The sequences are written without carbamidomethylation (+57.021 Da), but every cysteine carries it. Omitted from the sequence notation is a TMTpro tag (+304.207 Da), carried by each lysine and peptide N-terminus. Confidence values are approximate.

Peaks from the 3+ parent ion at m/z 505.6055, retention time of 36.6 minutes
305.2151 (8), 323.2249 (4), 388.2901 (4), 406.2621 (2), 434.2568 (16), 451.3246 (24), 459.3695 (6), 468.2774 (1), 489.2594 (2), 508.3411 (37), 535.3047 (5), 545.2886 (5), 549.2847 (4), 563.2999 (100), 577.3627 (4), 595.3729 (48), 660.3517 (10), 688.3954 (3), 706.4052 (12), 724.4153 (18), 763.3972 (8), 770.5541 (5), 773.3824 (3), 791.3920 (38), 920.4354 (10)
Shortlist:
1) EEPMESGK	0.99
Modifications: only the fixed ones; Formula: C52[13C]14H109N11[15N]4O22S; Mass error: +0.2 ppm; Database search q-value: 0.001; Measured neutral mass: 1513.795 Da; Residues the ladder does not order: none
Annotation:
b2	563.30
y3	595.37
b4	791.39
y2	508.34
y1	451.32
y4	724.42
b1	434.26
y4-H2O	706.41
b5	920.44
b3	660.35
intact tag	305.22
a4	763.40
a2	535.30
b2-H2O	545.29
y3-H2O	577.36
b4-H2O	773.38
a1	406.26

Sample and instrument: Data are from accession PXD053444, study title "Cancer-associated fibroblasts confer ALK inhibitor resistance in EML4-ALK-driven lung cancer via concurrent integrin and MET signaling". Sample source (organism): Homo sapiens. Urea lysis, reduction/alkylation, Lys-C digestion, TMTpro 16-plex labelling, pooling, high-pH reversed-phase fractionation into 24 concatenated fractions; nanoLC C18 120-min gradient, Q Exactive HF-X, top-20 DDA. Sample conditions: run type: fraction series; extract: whole proteome (no phospho-enrichment); tmt channels: vehicle (DMSO) or ALK inhibitor (AL1), monoculture or coculture with fibroblasts, 4 replicates each; fraction: 05.